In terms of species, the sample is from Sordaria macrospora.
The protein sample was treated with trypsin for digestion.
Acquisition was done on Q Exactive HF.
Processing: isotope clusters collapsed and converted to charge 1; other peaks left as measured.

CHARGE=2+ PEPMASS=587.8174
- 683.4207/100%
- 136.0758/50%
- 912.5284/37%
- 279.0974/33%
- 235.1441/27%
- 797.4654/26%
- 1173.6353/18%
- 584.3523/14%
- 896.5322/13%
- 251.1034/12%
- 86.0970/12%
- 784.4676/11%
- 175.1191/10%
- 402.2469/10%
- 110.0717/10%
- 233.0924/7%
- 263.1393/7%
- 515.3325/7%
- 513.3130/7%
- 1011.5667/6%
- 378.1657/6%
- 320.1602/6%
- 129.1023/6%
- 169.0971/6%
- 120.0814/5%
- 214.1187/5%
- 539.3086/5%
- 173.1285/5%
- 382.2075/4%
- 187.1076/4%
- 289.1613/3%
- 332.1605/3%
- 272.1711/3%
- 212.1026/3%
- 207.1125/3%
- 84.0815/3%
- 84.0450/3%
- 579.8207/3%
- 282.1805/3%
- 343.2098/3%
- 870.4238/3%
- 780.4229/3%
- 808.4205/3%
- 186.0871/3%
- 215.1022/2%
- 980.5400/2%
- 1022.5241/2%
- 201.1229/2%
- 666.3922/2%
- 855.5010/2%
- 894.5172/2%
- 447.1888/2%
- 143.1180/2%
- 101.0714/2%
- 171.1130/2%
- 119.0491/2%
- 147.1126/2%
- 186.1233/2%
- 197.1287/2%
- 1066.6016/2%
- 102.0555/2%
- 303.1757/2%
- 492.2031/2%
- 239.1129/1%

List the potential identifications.
YDVNPAIINR (confidence 90%)

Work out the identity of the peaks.
immonium L/I at 86.0970; immonium Y at 136.0758; int PA at 169.0971; y1 at 175.1191; int VN-28 at 186.1233; int DV-28 at 187.1076; int NP at 212.1026; int VN at 214.1187; int DV at 215.1022; a2 at 251.1034; b2 at 279.0974; int PAI at 282.1805; y2 at 289.1613; b3 at 378.1657; int VNPA at 382.2075; y3 at 402.2469; b4 at 492.2031; y4 at 515.3325; y6-17 at 666.3922; y6 at 683.4207; y7 at 797.4654; y8 at 896.5322; y9 at 1011.5667

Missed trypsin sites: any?
No missed cleavages.

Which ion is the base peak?
Peak at m/z 683.4207, assigned y6: the last 6 residues (PAIINR), charge 1+.